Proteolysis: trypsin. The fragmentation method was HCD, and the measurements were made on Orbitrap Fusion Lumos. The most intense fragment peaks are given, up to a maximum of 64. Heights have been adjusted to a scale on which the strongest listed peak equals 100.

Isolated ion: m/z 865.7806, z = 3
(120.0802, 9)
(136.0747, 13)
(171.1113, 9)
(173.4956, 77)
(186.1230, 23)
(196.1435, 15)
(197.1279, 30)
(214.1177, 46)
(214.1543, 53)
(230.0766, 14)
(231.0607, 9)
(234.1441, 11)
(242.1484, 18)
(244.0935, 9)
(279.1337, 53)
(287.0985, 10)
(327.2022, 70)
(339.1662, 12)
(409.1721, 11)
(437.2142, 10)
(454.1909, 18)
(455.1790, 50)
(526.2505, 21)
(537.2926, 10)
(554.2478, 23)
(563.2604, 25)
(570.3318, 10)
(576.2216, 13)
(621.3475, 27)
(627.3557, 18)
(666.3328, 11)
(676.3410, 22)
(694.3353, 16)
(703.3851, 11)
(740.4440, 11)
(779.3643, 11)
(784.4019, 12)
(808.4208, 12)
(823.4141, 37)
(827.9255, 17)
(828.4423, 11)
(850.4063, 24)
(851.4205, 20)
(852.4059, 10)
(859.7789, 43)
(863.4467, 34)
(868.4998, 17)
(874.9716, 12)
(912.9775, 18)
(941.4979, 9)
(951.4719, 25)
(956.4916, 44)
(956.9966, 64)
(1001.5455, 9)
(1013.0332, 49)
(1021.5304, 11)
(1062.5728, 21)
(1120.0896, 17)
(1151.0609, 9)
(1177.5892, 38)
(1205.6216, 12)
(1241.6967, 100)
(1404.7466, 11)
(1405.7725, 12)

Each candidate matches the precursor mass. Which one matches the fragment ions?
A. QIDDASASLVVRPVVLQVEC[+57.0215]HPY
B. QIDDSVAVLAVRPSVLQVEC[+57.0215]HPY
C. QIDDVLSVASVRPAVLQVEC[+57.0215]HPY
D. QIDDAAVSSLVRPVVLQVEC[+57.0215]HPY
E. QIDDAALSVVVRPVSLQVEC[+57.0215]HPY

The answer is QIDDVLSVASVRPAVLQVEC[+57.0215]HPY, option C.

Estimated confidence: 0.99
Labelled peaks:
ion	m/z
y17^2 iso1	956.9966
y2	279.1337
a2	214.1543
b4-NH3	455.1790
y18^2	1013.0332
y17^2	956.4916
p-H2O^3	859.7789
y21^2	1177.5892
y15^2	863.4467
b5-NH3	554.2478
y19^2	1062.5728
y16^2	912.9775
b2	242.1484
b4-H2O	454.1909
y14^2	827.9255
y20^2	1120.0896
y4	576.2216
immonium Y	136.0747
b3-H2O	339.1662
y13^2	784.4019
b6-H2O	666.3328
b9	941.4979
b19-H2O^2	1001.5455